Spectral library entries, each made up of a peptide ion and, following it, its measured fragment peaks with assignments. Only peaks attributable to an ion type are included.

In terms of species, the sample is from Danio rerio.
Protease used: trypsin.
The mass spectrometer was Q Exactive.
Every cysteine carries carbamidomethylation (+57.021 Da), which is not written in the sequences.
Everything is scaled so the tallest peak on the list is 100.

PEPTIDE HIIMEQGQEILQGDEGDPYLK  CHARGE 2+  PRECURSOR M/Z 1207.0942
(223.155,59)[a2] (233.128,10)[int(PY-CO)]
(251.150,59)[b2] (260.195,22)[y2]
(261.122,18)[int(PY)] (346.222,31)[b3-H2O]
(364.233,26)[b3] (423.256,6)[y3]
(495.276,7)[b4] (520.311,100)[y4]
(624.328,13)[b5] (692.364,15)[y6]
(752.372,14)[b6] (821.403,23)[y7]
(937.457,15)[b8] (993.451,26)[y9]
(1066.495,29)[b9] (1104.504,9)[y10-NH3]
(1121.491,8)[y10] (1179.580,26)[b10]
(1198.588,9)[parent-NH3²⁺] (1234.590,23)[y11]
(1292.670,16)[b11] (1347.677,10)[y12]
(1420.709,12)[b12] (1476.726,8)[y13]
(1592.792,11)[b14] (1644.784,9)[y15-NH3]
(1661.788,13)[y15] (1772.823,10)[y16-NH3]
(1876.838,9)[b17-NH3] (1893.881,19)[b17]
(2049.943,13)[y18] (2163.037,13)[y19]
Assignment confidence: 0.99

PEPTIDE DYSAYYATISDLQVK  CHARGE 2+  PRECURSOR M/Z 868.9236
(129.102,22)[y1-H2O] (130.086,13)[y1-NH3]
(136.075,75)[immonium Y] (147.113,21)[y1]
(159.076,7)[int(SA)] (173.129,8)[int(IS-CO)]
(187.144,6)[int(TI-CO)] (197.128,6)[int(TI-H2O)]
(201.123,15)[int(IS)] (207.112,15)[int(AY-CO)]
(215.138,11)[int(TI)] (228.134,6)[int(QV)]
(229.118,7)[int(DL)] (235.107,14)[int(AY)]
(242.149,14)[int(LQ)] (246.181,14)[y2]
(251.102,96)[a2] (279.097,53)[b2]
(299.139,15)[int(YY-CO)] (304.129,17)[int(YSA-H2O)]
(316.150,11)[int(ISD)] (322.139,20)[int(YSA)]
(327.133,11)[int(YY)] (348.118,100)[b3-H2O]
(356.228,12)[y3-H2O] (357.175,8)[int(DLQ)]
(357.214,12)[y3-NH3] (366.129,31)[b3]
(374.239,19)[y3] (398.171,9)[int(AYY)]
(417.198,6)[int(TISD)] (419.155,77)[b4-H2O]
(437.165,25)[b4] (444.207,14)[int(SDLQ)]
(485.203,8)[int(YSAY)] (487.323,38)[y4]
(572.233,10)[a5] (582.218,12)[b5-H2O]
(600.226,18)[b5] (602.352,22)[y5]
(689.382,65)[y6] (763.294,6)[b6]
(802.466,35)[y7] (903.513,58)[y8]
(956.548,8)[y9-H2O] (957.526,6)[y9-NH3]
(974.549,79)[y9] (1119.598,9)[y10-H2O]
(1137.614,80)[y10] (1300.679,38)[y11]
(1371.724,7)[y12] (1372.718,10)[y12+i]
(1458.740,8)[y13]
Assignment confidence: 0.99

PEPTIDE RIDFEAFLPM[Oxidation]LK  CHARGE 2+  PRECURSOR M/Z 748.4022
(120.081,38)[immonium F] (129.102,33)[y1-H2O]
(130.086,19)[y1-NH3] (147.112,33)[y1]
(183.148,4)[int(LP-CO)] (201.123,17)[int(ID-CO)]
(211.144,3)[int(LP)] (229.117,8)[int(ID)]
(233.129,3)[int(M[Oxidation]L-CO)] (242.188,5)[y2-H2O]
(245.095,39)[int(PM[Oxidation])] (260.196,23)[y2]
(261.124,5)[int(M[Oxidation]L)] (343.234,6)[y3-CH4SO]
(348.154,3)[int(FEA)] (358.178,14)[int(LPM[Oxidation])]
(385.217,27)[b3] (407.232,6)[y3]
(440.225,5)[b7²⁺] (440.285,65)[y4-CH4SO]
(486.272,3)[y4-H2O] (504.284,44)[y4]
(553.370,4)[y5-CH4SO] (617.367,5)[y5]
(661.329,9)[b5] (715.345,3)[b6-NH3]
(716.402,99)[parent-CH4SO²⁺] (732.365,23)[b6]
(739.891,4)[parent-NH3²⁺] (851.436,17)[a7]
(862.411,5)[b7-NH3] (879.434,62)[b7]
(964.523,57)[y8] (975.495,7)[b8-NH3]
(992.517,100)[b8] (1047.582,4)[y9-CH4SO]
(1172.603,14)[b10-CH4SO] (1236.607,8)[b10]
(1285.684,5)[b11-CH4SO] (1286.685,5)[b11-CH4SO+i]
(1321.694,4)[y11-H2O] (1349.688,4)[b11]
Assignment confidence: 0.99